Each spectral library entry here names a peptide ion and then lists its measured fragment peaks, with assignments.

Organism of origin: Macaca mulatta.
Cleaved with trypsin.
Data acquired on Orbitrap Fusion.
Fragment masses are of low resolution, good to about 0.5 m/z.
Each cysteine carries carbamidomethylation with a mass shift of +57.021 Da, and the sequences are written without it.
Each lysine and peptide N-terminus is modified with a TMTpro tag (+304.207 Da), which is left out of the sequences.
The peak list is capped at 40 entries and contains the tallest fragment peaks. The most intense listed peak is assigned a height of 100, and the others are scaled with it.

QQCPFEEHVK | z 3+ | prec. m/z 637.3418
344.13, 12 y3++;
433.26, 7 b1;
451.30, 100 y1;
452.26, 14 y1 iso1;
503.20, 7;
550.35, 62 y2;
551.35, 13 y2 iso1;
561.34, 11 b2;
595.32, 16 y7++;
631.31, 11 p-H2O+++;
631.65, 9;
666.81, 25 y8-NH3++ or y8-H2O++;
667.36, 15;
680.37, 9;
680.75, 83 b8++;
681.26, 51;
687.44, 29 y3;
716.33, 7;
721.33, 45 b3;
722.35, 9 b3 iso1;
730.34, 50 b9++;
730.84, 30;
731.34, 10;
816.45, 10 y4;
840.84, 6;
874.39, 6;
874.89, 21;
875.39, 23;
875.90, 19;
876.38, 13;
876.92, 28;
877.41, 16;
877.90, 25;
878.41, 32;
879.04, 24;
965.41, 10 b5;
1094.47, 15 b6;
1095.49, 6 b6 iso1;
1223.57, 29 b7;
1224.57, 14 b7 iso1
Certainty: 99%

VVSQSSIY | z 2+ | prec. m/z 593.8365
355.08, 5;
356.06, 5;
428.75, 5;
437.72, 6;
438.27, 1;
446.70, 3;
489.28, 2;
493.70, 6;
494.31, 100;
494.79, 21;
495.22, 2;
495.70, 1;
502.78, 4;
503.27, 69 b2;
503.82, 18;
575.73, 2;
578.17, 2;
584.80, 5 p-H2O++;
585.26, 2;
585.77, 1;
684.22, 1;
718.41, 2 b4;
805.55, 1;
874.48, 6 b6-H2O;
875.47, 2;
892.54, 6 b6;
893.52, 2 b6 iso1;
1005.65, 1
Certainty: 99%

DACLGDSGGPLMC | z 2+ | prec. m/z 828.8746
310.03, 6 y2;
520.20, 10 y4;
548.42, 19;
577.22, 6 y5;
617.81, 5;
634.26, 10 y6;
635.40, 7;
651.25, 9 b3;
660.39, 5;
665.33, 6;
674.27, 55;
674.75, 17;
715.39, 4;
721.26, 5 y7;
730.86, 7;
731.41, 4;
739.34, 11;
739.85, 100;
740.40, 27;
741.04, 5;
748.48, 5;
764.47, 20 b4;
810.41, 13;
810.86, 6;
811.39, 6;
819.44, 4;
819.93, 10 p-H2O++;
820.47, 7;
821.43, 5 b5;
893.42, 10 y9;
936.44, 10 b6;
1023.48, 13 b7;
1080.51, 8 b8;
1108.54, 11;
1109.47, 8;
1137.52, 20 b9;
1166.47, 4 y11;
1347.67, 22 b11;
1348.67, 6 b11 iso1;
1478.71, 8 b12
Certainty: 99%